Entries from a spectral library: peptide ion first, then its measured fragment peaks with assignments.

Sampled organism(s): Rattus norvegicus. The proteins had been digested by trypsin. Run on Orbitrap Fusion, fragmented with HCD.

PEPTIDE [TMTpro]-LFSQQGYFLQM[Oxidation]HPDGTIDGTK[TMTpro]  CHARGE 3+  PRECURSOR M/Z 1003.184
> mz: 120.081 intensity: 2288 annotation: imm F
> mz: 136.076 intensity: 3032 annotation: imm Y
> mz: 173.500 intensity: 915
> mz: 176.082 intensity: 405
> mz: 193.108 intensity: 894
> mz: 212.103 intensity: 371
> mz: 213.087 intensity: 457 annotation: int(PD)
> mz: 221.103 intensity: 953
> mz: 230.170 intensity: 3875
> mz: 232.177 intensity: 629
> mz: 233.165 intensity: 827 annotation: int(FL-CO)
> mz: 233.180 intensity: 1334
> mz: 235.119 intensity: 1428 annotation: int(HP)
> mz: 242.150 intensity: 665 annotation: int(LQ)
> mz: 257.106 intensity: 965
> mz: 261.159 intensity: 739 annotation: int(FL)
> mz: 270.108 intensity: 610 annotation: int(PDG)
> mz: 276.101 intensity: 430 annotation: int(QM[Oxidation])
> mz: 304.140 intensity: 414
> mz: 305.214 intensity: 3846 annotation: cleaved tag
> mz: 325.187 intensity: 439
> mz: 327.130 intensity: 480
> mz: 332.135 intensity: 1267
> mz: 349.150 intensity: 419 annotation: int(QGY)
> mz: 349.161 intensity: 554
> mz: 353.145 intensity: 1330
> mz: 368.160 intensity: 681 annotation: int(GYF)
> mz: 371.156 intensity: 1012 annotation: int(PDGT)
> mz: 381.727 intensity: 562
> mz: 388.287 intensity: 682
> mz: 389.218 intensity: 503 annotation: int(FLQ)
> mz: 390.303 intensity: 3335 annotation: a(1)
> mz: 417.295 intensity: 419
> mz: 418.298 intensity: 8055 annotation: b(1)
> mz: 420.241 intensity: 954
> mz: 451.319 intensity: 4896 annotation: y(1)
> mz: 454.761 intensity: 1588
> mz: 483.272 intensity: 5433
> mz: 508.341 intensity: 547
> mz: 537.372 intensity: 798 annotation: a(2)
> mz: 550.806 intensity: 752
> mz: 552.367 intensity: 1412 annotation: y(2)
> mz: 564.803 intensity: 2217
> mz: 565.366 intensity: 4671 annotation: b(2)
> mz: 591.377 intensity: 414 annotation: y(3)-H2O
> mz: 599.266 intensity: 1090 annotation: int(PDGTID)
> mz: 604.327 intensity: 1425 annotation: y(9)++
> mz: 608.385 intensity: 524
> mz: 609.388 intensity: 10000 annotation: y(3)
> mz: 634.387 intensity: 472 annotation: b(3)-H2O
> mz: 638.338 intensity: 829
> mz: 652.398 intensity: 1923 annotation: b(3)
> mz: 663.852 intensity: 1295 annotation: y(10)-H2O++
> mz: 669.424 intensity: 471
> mz: 672.856 intensity: 743 annotation: y(10)++
> mz: 706.405 intensity: 372 annotation: y(4)-H2O
> mz: 711.309 intensity: 388
> mz: 724.415 intensity: 4238 annotation: y(4)
> mz: 752.462 intensity: 525 annotation: a(4)
> mz: 762.445 intensity: 354 annotation: b(4)-H2O
> mz: 780.456 intensity: 3448 annotation: b(4)
> mz: 797.482 intensity: 404
> mz: 800.426 intensity: 348
> mz: 800.929 intensity: 424
> mz: 837.499 intensity: 1823 annotation: y(5)
> mz: 846.447 intensity: 348
> mz: 854.958 intensity: 540
> mz: 868.955 intensity: 428
> mz: 880.520 intensity: 433 annotation: a(5)
> mz: 908.514 intensity: 2944 annotation: b(5)
> mz: 930.478 intensity: 452
> mz: 938.545 intensity: 609 annotation: y(6)
> mz: 948.508 intensity: 386 annotation: b(6)-NH3
> mz: 965.535 intensity: 4426 annotation: b(6)
> mz: 971.525 intensity: 1183
> mz: 975.496 intensity: 501
> mz: 976.187 intensity: 354
> mz: 977.558 intensity: 356 annotation: y(7)-H2O
> mz: 978.482 intensity: 458
> mz: 981.852 intensity: 357 annotation: precursor-CH4SO+++
> mz: 982.187 intensity: 1380
> mz: 995.568 intensity: 3422 annotation: y(7)
> mz: 1046.508 intensity: 351
> mz: 1047.510 intensity: 537
> mz: 1050.522 intensity: 441 annotation: y(16)++
> mz: 1052.527 intensity: 541
> mz: 1100.604 intensity: 1766 annotation: a(7)
> mz: 1110.592 intensity: 1076 annotation: y(8)
> mz: 1128.599 intensity: 3999 annotation: b(7)
> mz: 1168.587 intensity: 540
> mz: 1189.637 intensity: 908 annotation: y(9)-H2O
> mz: 1207.647 intensity: 6059 annotation: y(9)
> mz: 1247.672 intensity: 582 annotation: a(8)
> mz: 1275.667 intensity: 2432 annotation: b(8)
> mz: 1344.707 intensity: 799 annotation: y(10)
> mz: 1360.755 intensity: 371 annotation: a(9)
> mz: 1388.749 intensity: 1489 annotation: b(9)
> mz: 1427.737 intensity: 425 annotation: y(11)-CH4SO
> mz: 1516.809 intensity: 737 annotation: b(10)
> mz: 1599.848 intensity: 547 annotation: b(11)-CH4SO
Reliability: very high, 99%

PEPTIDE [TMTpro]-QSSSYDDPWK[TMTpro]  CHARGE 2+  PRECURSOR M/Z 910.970
> mz: 122.895 intensity: 346
> mz: 138.055 intensity: 575
> mz: 138.404 intensity: 472
> mz: 144.272 intensity: 428
> mz: 147.422 intensity: 404
> mz: 151.694 intensity: 395
> mz: 155.769 intensity: 378
> mz: 156.495 intensity: 394
> mz: 160.283 intensity: 416
> mz: 160.463 intensity: 432
> mz: 162.368 intensity: 336
> mz: 173.149 intensity: 523
> mz: 173.499 intensity: 10000
> mz: 173.503 intensity: 896
> mz: 175.119 intensity: 1465
> mz: 179.170 intensity: 480
> mz: 181.627 intensity: 401
> mz: 186.076 intensity: 612
> mz: 225.683 intensity: 510
> mz: 230.170 intensity: 5621
> mz: 232.177 intensity: 1202
> mz: 233.180 intensity: 2233
> mz: 243.709 intensity: 453
> mz: 248.194 intensity: 460
> mz: 266.289 intensity: 513
> mz: 272.172 intensity: 602
> mz: 293.568 intensity: 495
> mz: 300.153 intensity: 546
> mz: 305.214 intensity: 4257 annotation: cleaved tag
> mz: 322.240 intensity: 583
> mz: 323.225 intensity: 719
> mz: 348.256 intensity: 3788
> mz: 360.969 intensity: 518
> mz: 366.488 intensity: 513
> mz: 370.614 intensity: 567
> mz: 388.288 intensity: 1708
> mz: 392.246 intensity: 689
> mz: 405.278 intensity: 698 annotation: a(1)
> mz: 406.261 intensity: 1913
> mz: 420.241 intensity: 1159
> mz: 433.273 intensity: 3681 annotation: b(1)
> mz: 450.319 intensity: 589
> mz: 451.320 intensity: 6315 annotation: y(1)
> mz: 480.363 intensity: 535
> mz: 506.752 intensity: 628
> mz: 519.346 intensity: 1732
> mz: 520.304 intensity: 1094 annotation: b(2)
> mz: 548.371 intensity: 590
> mz: 590.401 intensity: 665
> mz: 604.409 intensity: 668
> mz: 607.337 intensity: 678 annotation: b(3)
> mz: 637.399 intensity: 954 annotation: y(2)
> mz: 669.125 intensity: 517
> mz: 677.385 intensity: 616
> mz: 677.415 intensity: 1897
> mz: 681.398 intensity: 614
> mz: 682.831 intensity: 522
> mz: 688.430 intensity: 547
> mz: 697.390 intensity: 657
> mz: 717.410 intensity: 801
> mz: 718.047 intensity: 510
> mz: 734.451 intensity: 9916 annotation: y(3)
> mz: 846.523 intensity: 595
> mz: 847.519 intensity: 6794
> mz: 849.477 intensity: 1991 annotation: y(4)
> mz: 937.446 intensity: 530
> mz: 972.456 intensity: 1681 annotation: b(6)
> mz: 973.504 intensity: 530
> mz: 1069.472 intensity: 723 annotation: b(7)-H2O
> mz: 1087.485 intensity: 4379 annotation: b(7)
> mz: 1127.574 intensity: 589 annotation: y(6)
> mz: 1154.486 intensity: 584
> mz: 1482.391 intensity: 565
> mz: 1665.808 intensity: 917
> mz: 1794.945 intensity: 773
> mz: 1795.105 intensity: 669
Reliability: very high, 99%

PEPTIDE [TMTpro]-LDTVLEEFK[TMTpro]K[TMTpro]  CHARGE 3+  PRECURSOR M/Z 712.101
> mz: 120.081 intensity: 2098 annotation: imm F
> mz: 136.076 intensity: 956
> mz: 158.056 intensity: 628
> mz: 173.149 intensity: 1266
> mz: 173.500 intensity: 2680
> mz: 175.119 intensity: 1529
> mz: 175.156 intensity: 590
> mz: 178.166 intensity: 606
> mz: 179.170 intensity: 872
> mz: 229.167 intensity: 523
> mz: 230.170 intensity: 10000
> mz: 232.177 intensity: 2575
> mz: 233.180 intensity: 4590
> mz: 243.134 intensity: 599 annotation: int(LE)
> mz: 257.124 intensity: 778
> mz: 274.187 intensity: 573
> mz: 298.140 intensity: 1168
> mz: 304.230 intensity: 562
> mz: 305.214 intensity: 8811 annotation: cleaved tag
> mz: 323.225 intensity: 1298
> mz: 376.288 intensity: 514
> mz: 388.288 intensity: 3918
> mz: 390.303 intensity: 3836 annotation: a(1)
> mz: 398.753 intensity: 1077
> mz: 404.282 intensity: 835
> mz: 418.298 intensity: 7379 annotation: b(1)
> mz: 424.287 intensity: 520
> mz: 442.315 intensity: 911 annotation: y(2)++
> mz: 451.320 intensity: 9412 annotation: y(1)
> mz: 452.283 intensity: 563
> mz: 461.304 intensity: 601
> mz: 515.848 intensity: 1147 annotation: y(3)++
> mz: 517.366 intensity: 866
> mz: 533.325 intensity: 9389 annotation: b(2)
> mz: 579.413 intensity: 507
> mz: 580.371 intensity: 2264 annotation: y(4)++
> mz: 606.378 intensity: 767 annotation: a(3)
> mz: 616.363 intensity: 800 annotation: b(3)-H2O
> mz: 634.372 intensity: 5550 annotation: b(3)
> mz: 644.890 intensity: 1107 annotation: y(5)++
> mz: 701.433 intensity: 1150 annotation: y(6)++
> mz: 705.445 intensity: 2017 annotation: a(4)
> mz: 715.431 intensity: 1435 annotation: b(4)-H2O
> mz: 722.487 intensity: 578
> mz: 723.485 intensity: 663
> mz: 726.491 intensity: 752
> mz: 728.504 intensity: 1089
> mz: 733.441 intensity: 6488 annotation: b(4)
> mz: 750.968 intensity: 786 annotation: y(7)++
> mz: 801.491 intensity: 1235 annotation: y(8)++
> mz: 842.494 intensity: 1565 annotation: b(9)++
> mz: 846.524 intensity: 3612 annotation: b(5)
> mz: 851.499 intensity: 624
> mz: 859.005 intensity: 1298 annotation: y(9)++
> mz: 869.553 intensity: 511
> mz: 870.554 intensity: 919
> mz: 873.564 intensity: 585
> mz: 874.568 intensity: 733
> mz: 875.572 intensity: 1202
> mz: 883.622 intensity: 1465 annotation: y(2)
> mz: 915.544 intensity: 986
> mz: 953.068 intensity: 1238
> mz: 975.567 intensity: 3307 annotation: b(6)
> mz: 980.577 intensity: 680
> mz: 987.081 intensity: 2106
> mz: 987.582 intensity: 3503
> mz: 989.087 intensity: 4818
> mz: 990.090 intensity: 7351
> mz: 999.595 intensity: 646
> mz: 1004.612 intensity: 837
> mz: 1030.689 intensity: 1510 annotation: y(3)
> mz: 1067.603 intensity: 518
> mz: 1104.610 intensity: 4102 annotation: b(7)
> mz: 1127.636 intensity: 565
> mz: 1133.655 intensity: 644
> mz: 1159.733 intensity: 1562 annotation: y(4)
> mz: 1223.683 intensity: 582 annotation: a(8)
> mz: 1240.725 intensity: 641
> mz: 1244.736 intensity: 781
> mz: 1246.740 intensity: 755
> mz: 1247.741 intensity: 785
> mz: 1251.679 intensity: 1108 annotation: b(8)
> mz: 1288.771 intensity: 1263 annotation: y(5)
> mz: 1401.857 intensity: 1687 annotation: y(6)
> mz: 1441.840 intensity: 690
> mz: 1444.849 intensity: 605
> mz: 1445.852 intensity: 777
> mz: 1446.853 intensity: 932
> mz: 1556.856 intensity: 527
> mz: 1751.010 intensity: 594
> mz: 1795.003 intensity: 683
> mz: 1798.000 intensity: 525
> mz: 1806.034 intensity: 974
> mz: 1812.019 intensity: 1758
> mz: 1814.017 intensity: 2901
> mz: 1818.043 intensity: 1096
> mz: 1820.045 intensity: 1569
> mz: 1822.046 intensity: 2218
> mz: 1824.056 intensity: 3092
> mz: 1826.054 intensity: 2380
Reliability: very high, 99%

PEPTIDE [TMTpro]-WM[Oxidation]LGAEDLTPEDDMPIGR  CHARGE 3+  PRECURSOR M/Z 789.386
> mz: 120.081 intensity: 171
> mz: 136.076 intensity: 200
> mz: 158.092 intensity: 235 annotation: y(1)-NH3
> mz: 171.113 intensity: 186
> mz: 173.497 intensity: 200
> mz: 173.501 intensity: 592
> mz: 175.119 intensity: 1135 annotation: y(1)
> mz: 183.149 intensity: 494
> mz: 189.105 intensity: 271
> mz: 197.128 intensity: 175
> mz: 199.107 intensity: 1099
> mz: 201.123 intensity: 534
> mz: 211.144 intensity: 314
> mz: 215.114 intensity: 197 annotation: y(2)-NH3
> mz: 215.139 intensity: 206
> mz: 227.066 intensity: 227
> mz: 227.102 intensity: 548
> mz: 229.118 intensity: 168
> mz: 230.170 intensity: 881
> mz: 232.140 intensity: 537 annotation: y(2)
> mz: 232.177 intensity: 174
> mz: 233.180 intensity: 279
> mz: 245.077 intensity: 409
> mz: 254.150 intensity: 161
> mz: 285.192 intensity: 158
> mz: 305.214 intensity: 1094 annotation: cleaved tag
> mz: 307.184 intensity: 176
> mz: 323.225 intensity: 381
> mz: 330.166 intensity: 186 annotation: int(DLT)
> mz: 330.213 intensity: 2358
> mz: 337.700 intensity: 155
> mz: 338.690 intensity: 256
> mz: 342.129 intensity: 546 annotation: int(PED)
> mz: 342.185 intensity: 154 annotation: int(MPI)
> mz: 344.210 intensity: 177
> mz: 345.224 intensity: 174 annotation: y(3)
> mz: 348.256 intensity: 186
> mz: 358.724 intensity: 1577
> mz: 372.721 intensity: 4333
> mz: 376.251 intensity: 243
> mz: 382.245 intensity: 341
> mz: 388.288 intensity: 312
> mz: 392.246 intensity: 192
> mz: 394.242 intensity: 800
> mz: 404.283 intensity: 195
> mz: 408.240 intensity: 1289
> mz: 418.298 intensity: 276
> mz: 425.250 intensity: 648 annotation: y(4)-NH3
> mz: 439.145 intensity: 171
> mz: 442.277 intensity: 2190 annotation: y(4)
> mz: 451.319 intensity: 1689
> mz: 457.156 intensity: 976 annotation: int(PEDD)
> mz: 458.764 intensity: 689
> mz: 463.298 intensity: 402 annotation: a(1)
> mz: 472.761 intensity: 2130
> mz: 473.732 intensity: 329
> mz: 491.293 intensity: 1033 annotation: b(1)
> mz: 496.203 intensity: 193
> mz: 506.230 intensity: 212 annotation: y(9)-H2O++
> mz: 508.320 intensity: 1065
> mz: 512.198 intensity: 482
> mz: 515.237 intensity: 1044 annotation: y(9)++
> mz: 521.269 intensity: 714
> mz: 529.774 intensity: 273
> mz: 530.275 intensity: 10000
> mz: 530.362 intensity: 196
> mz: 539.314 intensity: 201
> mz: 548.372 intensity: 302
> mz: 552.229 intensity: 174
> mz: 564.404 intensity: 184
> mz: 566.346 intensity: 918
> mz: 572.819 intensity: 323
> mz: 573.317 intensity: 4548 annotation: y(5)
> mz: 575.315 intensity: 211
> mz: 586.816 intensity: 512
> mz: 588.197 intensity: 288 annotation: int(PEDDM)
> mz: 659.419 intensity: 300
> mz: 679.430 intensity: 164
> mz: 687.414 intensity: 307 annotation: b(3)-CH4SO
> mz: 688.344 intensity: 1591 annotation: y(6)
> mz: 736.452 intensity: 1113
> mz: 744.436 intensity: 802 annotation: b(4)-CH4SO
> mz: 746.482 intensity: 351
> mz: 787.478 intensity: 235
> mz: 803.371 intensity: 1311 annotation: y(7)
> mz: 815.472 intensity: 696 annotation: b(5)-CH4SO
> mz: 914.401 intensity: 316 annotation: y(8)-H2O
> mz: 930.484 intensity: 257
> mz: 932.413 intensity: 1250 annotation: y(8)
> mz: 944.517 intensity: 352 annotation: b(6)-CH4SO
> mz: 1013.442 intensity: 210
> mz: 1029.465 intensity: 4985 annotation: y(9)
> mz: 1059.541 intensity: 2258 annotation: b(7)-CH4SO
> mz: 1086.487 intensity: 350
> mz: 1130.513 intensity: 618 annotation: y(10)
> mz: 1172.625 intensity: 287 annotation: b(8)-CH4SO
> mz: 1243.597 intensity: 185 annotation: y(11)
> mz: 1244.601 intensity: 249 annotation: y(11) M+1
> mz: 1273.674 intensity: 179 annotation: b(9)-CH4SO
> mz: 1359.631 intensity: 153
Reliability: high, 90%

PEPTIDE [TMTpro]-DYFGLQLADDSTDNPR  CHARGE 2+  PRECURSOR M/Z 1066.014
> mz: 136.076 intensity: 853 annotation: imm Y
> mz: 158.092 intensity: 565 annotation: y(1)-NH3
> mz: 173.496 intensity: 418
> mz: 173.501 intensity: 4238
> mz: 175.119 intensity: 2351 annotation: y(1)
> mz: 183.149 intensity: 570
> mz: 211.144 intensity: 786
> mz: 212.139 intensity: 527
> mz: 230.170 intensity: 2274
> mz: 232.177 intensity: 457
> mz: 233.180 intensity: 1174
> mz: 255.145 intensity: 2822 annotation: y(2)-NH3
> mz: 272.171 intensity: 3293 annotation: y(2)
> mz: 299.171 intensity: 361 annotation: int(GLQ)
> mz: 305.214 intensity: 1937 annotation: cleaved tag
> mz: 322.241 intensity: 386
> mz: 323.224 intensity: 440
> mz: 348.256 intensity: 552
> mz: 352.161 intensity: 397
> mz: 368.204 intensity: 484 annotation: y(3)-H2O
> mz: 369.188 intensity: 2089 annotation: y(3)-NH3
> mz: 376.287 intensity: 811
> mz: 386.214 intensity: 10000 annotation: y(3)
> mz: 388.287 intensity: 474
> mz: 390.303 intensity: 380
> mz: 404.282 intensity: 1764
> mz: 418.298 intensity: 504
> mz: 420.241 intensity: 6133 annotation: b(1)
> mz: 434.256 intensity: 356
> mz: 439.254 intensity: 859
> mz: 451.319 intensity: 1716
> mz: 459.753 intensity: 737
> mz: 501.240 intensity: 545 annotation: y(4)
> mz: 501.272 intensity: 437
> mz: 509.785 intensity: 698
> mz: 510.276 intensity: 659
> mz: 517.366 intensity: 754
> mz: 547.341 intensity: 722
> mz: 555.309 intensity: 1124 annotation: a(2)
> mz: 562.315 intensity: 399
> mz: 564.403 intensity: 395
> mz: 565.302 intensity: 446
> mz: 574.306 intensity: 684
> mz: 583.304 intensity: 1917 annotation: b(2)
> mz: 604.361 intensity: 902
> mz: 615.824 intensity: 1201
> mz: 618.377 intensity: 1039
> mz: 621.425 intensity: 1193
> mz: 624.829 intensity: 544
> mz: 631.409 intensity: 585
> mz: 644.334 intensity: 1071
> mz: 653.341 intensity: 469
> mz: 657.343 intensity: 1693
> mz: 666.348 intensity: 955
> mz: 675.353 intensity: 844
> mz: 689.320 intensity: 6250 annotation: y(6)
> mz: 690.374 intensity: 657
> mz: 691.376 intensity: 754
> mz: 701.866 intensity: 534
> mz: 702.377 intensity: 789 annotation: a(3)
> mz: 702.446 intensity: 414
> mz: 729.436 intensity: 371
> mz: 730.372 intensity: 1422 annotation: b(3)
> mz: 749.438 intensity: 366
> mz: 749.940 intensity: 909
> mz: 780.421 intensity: 562
> mz: 781.440 intensity: 1803
> mz: 787.393 intensity: 2145 annotation: b(4)
> mz: 804.347 intensity: 4268 annotation: y(7)
> mz: 804.463 intensity: 508
> mz: 841.491 intensity: 454
> mz: 850.003 intensity: 2455
> mz: 872.482 intensity: 735 annotation: a(5)
> mz: 890.503 intensity: 425
> mz: 900.476 intensity: 1259 annotation: b(5)
> mz: 917.541 intensity: 537
> mz: 918.498 intensity: 965
> mz: 919.373 intensity: 439 annotation: y(8)
> mz: 990.410 intensity: 782 annotation: y(9)
> mz: 1000.538 intensity: 384 annotation: a(6)
> mz: 1001.542 intensity: 454 annotation: a(6) M+1
> mz: 1028.533 intensity: 1199 annotation: b(6)
> mz: 1057.513 intensity: 607
> mz: 1078.580 intensity: 430
> mz: 1103.492 intensity: 893 annotation: y(10)
> mz: 1141.619 intensity: 464 annotation: b(7)
> mz: 1142.621 intensity: 673
> mz: 1215.529 intensity: 362
> mz: 1232.556 intensity: 573
> mz: 1345.640 intensity: 430
> mz: 1402.661 intensity: 1272
> mz: 1538.859 intensity: 474
> mz: 1539.867 intensity: 490
> mz: 1542.875 intensity: 518
> mz: 1549.725 intensity: 520
> mz: 1712.792 intensity: 1284
> mz: 1827.827 intensity: 449
> mz: 1970.881 intensity: 823
> mz: 1971.885 intensity: 1473
> mz: 1974.897 intensity: 818
Reliability: very high, 99%

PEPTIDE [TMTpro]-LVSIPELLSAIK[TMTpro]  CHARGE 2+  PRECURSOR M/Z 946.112
> mz: 120.081 intensity: 370
> mz: 136.075 intensity: 274
> mz: 171.149 intensity: 515
> mz: 173.149 intensity: 280
> mz: 173.498 intensity: 836
> mz: 173.503 intensity: 408
> mz: 175.119 intensity: 501
> mz: 175.156 intensity: 219
> mz: 199.108 intensity: 220 annotation: int(PE-CO)
> mz: 201.123 intensity: 265 annotation: int(SI)
> mz: 225.123 intensity: 217
> mz: 227.102 intensity: 1459 annotation: int(PE)
> mz: 230.170 intensity: 2234
> mz: 232.177 intensity: 559
> mz: 233.180 intensity: 752
> mz: 242.149 intensity: 207
> mz: 248.194 intensity: 186
> mz: 254.186 intensity: 453
> mz: 282.181 intensity: 1711
> mz: 304.230 intensity: 256
> mz: 305.214 intensity: 2844 annotation: cleaved tag
> mz: 323.225 intensity: 213
> mz: 340.186 intensity: 2097 annotation: int(IPE)
> mz: 345.224 intensity: 219
> mz: 348.256 intensity: 298
> mz: 367.161 intensity: 323
> mz: 385.244 intensity: 241 annotation: int(LLSA)
> mz: 388.288 intensity: 512
> mz: 390.303 intensity: 2871 annotation: a(1)
> mz: 392.246 intensity: 542
> mz: 395.265 intensity: 1224
> mz: 398.722 intensity: 191
> mz: 404.282 intensity: 330
> mz: 409.208 intensity: 418
> mz: 417.295 intensity: 442
> mz: 418.298 intensity: 8745 annotation: b(1)
> mz: 427.217 intensity: 233 annotation: int(SIPE)
> mz: 450.317 intensity: 305
> mz: 451.319 intensity: 7070 annotation: y(1)
> mz: 453.270 intensity: 972 annotation: int(IPEL)
> mz: 454.249 intensity: 185
> mz: 469.247 intensity: 198
> mz: 480.245 intensity: 556
> mz: 489.371 intensity: 824 annotation: a(2)
> mz: 498.255 intensity: 247
> mz: 516.363 intensity: 317
> mz: 517.366 intensity: 5771 annotation: b(2)
> mz: 522.291 intensity: 735
> mz: 526.305 intensity: 397
> mz: 540.302 intensity: 393 annotation: int(PELLS)
> mz: 556.040 intensity: 201
> mz: 560.408 intensity: 228
> mz: 564.403 intensity: 3672 annotation: y(2)
> mz: 576.403 intensity: 696 annotation: a(3)
> mz: 586.388 intensity: 3223 annotation: b(3)-H2O
> mz: 593.329 intensity: 631
> mz: 603.397 intensity: 281
> mz: 604.398 intensity: 10000 annotation: b(3)
> mz: 611.340 intensity: 1072 annotation: int(PELLSA)
> mz: 634.347 intensity: 187
> mz: 635.374 intensity: 250
> mz: 635.440 intensity: 2812 annotation: y(3)
> mz: 671.476 intensity: 641
> mz: 689.357 intensity: 1011
> mz: 689.487 intensity: 2408 annotation: a(4)
> mz: 696.429 intensity: 202
> mz: 699.472 intensity: 4304 annotation: b(4)-H2O
> mz: 716.479 intensity: 238
> mz: 717.482 intensity: 7397 annotation: b(4)
> mz: 722.472 intensity: 3923 annotation: y(4)
> mz: 724.424 intensity: 533
> mz: 835.556 intensity: 1462 annotation: y(5)
> mz: 870.528 intensity: 205
> mz: 903.456 intensity: 230
> mz: 937.103 intensity: 258 annotation: precursor-H2O++
> mz: 943.577 intensity: 1350 annotation: b(6)
> mz: 948.640 intensity: 667 annotation: y(6)
> mz: 1013.599 intensity: 247
> mz: 1017.611 intensity: 319
> mz: 1019.612 intensity: 389
> mz: 1020.619 intensity: 484
> mz: 1056.659 intensity: 862 annotation: b(7)
> mz: 1077.681 intensity: 262 annotation: y(7)
> mz: 1082.185 intensity: 205
> mz: 1089.529 intensity: 411
> mz: 1156.725 intensity: 419 annotation: y(8)-H2O
> mz: 1169.744 intensity: 720 annotation: b(8)
> mz: 1174.735 intensity: 6685 annotation: y(8)
> mz: 1202.616 intensity: 391
> mz: 1256.777 intensity: 462 annotation: b(9)
> mz: 1287.816 intensity: 377 annotation: y(9)
> mz: 1300.790 intensity: 204
> mz: 1309.804 intensity: 394 annotation: b(10)-H2O
> mz: 1374.852 intensity: 620 annotation: y(10)
> mz: 1440.897 intensity: 279 annotation: b(11)
> mz: 1473.920 intensity: 493 annotation: y(11)
> mz: 1731.068 intensity: 452
> mz: 1734.089 intensity: 435
> mz: 1735.089 intensity: 642
> mz: 1736.090 intensity: 858
Reliability: very high, 99%